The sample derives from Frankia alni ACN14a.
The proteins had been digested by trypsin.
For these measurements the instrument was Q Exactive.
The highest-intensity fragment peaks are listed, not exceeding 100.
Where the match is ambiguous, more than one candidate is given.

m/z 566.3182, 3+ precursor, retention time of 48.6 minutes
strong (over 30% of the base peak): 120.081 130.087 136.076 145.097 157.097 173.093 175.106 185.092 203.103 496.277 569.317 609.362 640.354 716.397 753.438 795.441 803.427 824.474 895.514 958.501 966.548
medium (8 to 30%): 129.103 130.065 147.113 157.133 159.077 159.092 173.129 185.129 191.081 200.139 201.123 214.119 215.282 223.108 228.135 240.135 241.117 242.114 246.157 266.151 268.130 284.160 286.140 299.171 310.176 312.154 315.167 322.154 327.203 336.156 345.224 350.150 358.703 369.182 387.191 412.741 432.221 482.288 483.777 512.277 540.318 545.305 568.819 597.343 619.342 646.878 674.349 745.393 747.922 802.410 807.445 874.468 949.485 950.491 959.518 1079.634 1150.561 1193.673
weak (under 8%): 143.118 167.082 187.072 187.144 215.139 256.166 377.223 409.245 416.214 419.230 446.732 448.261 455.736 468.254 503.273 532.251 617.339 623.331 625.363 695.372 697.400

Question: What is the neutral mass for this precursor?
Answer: By the relation M = (m/z − 1.00728) × 3, M is 1695.933 Da.

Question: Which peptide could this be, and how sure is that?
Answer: TTTTVNLAAALASHGIR (very strong)

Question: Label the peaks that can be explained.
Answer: y3 (345.22), y4 (482.29), y5 (569.32), y6 (640.35), y7 (753.44), y7(2+) (377.22), y8 (824.47), y8(2+) (412.74), y9 (895.51), y9(2+) (448.26), y10 (966.55), y10(2+) (483.78), y11 (1079.63), y11(2+) (540.32), y12 (1193.67), y12(2+) (597.34), y13(2+) (646.88), y14(2+) (697.40), y15(2+) (747.92), b2 (203.10), y6-NH3 (623.33), y8-NH3 (807.45), b2-H2O (185.09), b3-H2O (286.14), b4-H2O (387.19), a2 (175.11), internal AAA (214.12), internal LAA (256.17), internal NLA (299.17), internal TVN (315.17), internal VNL (327.20), internal TTVN (416.21)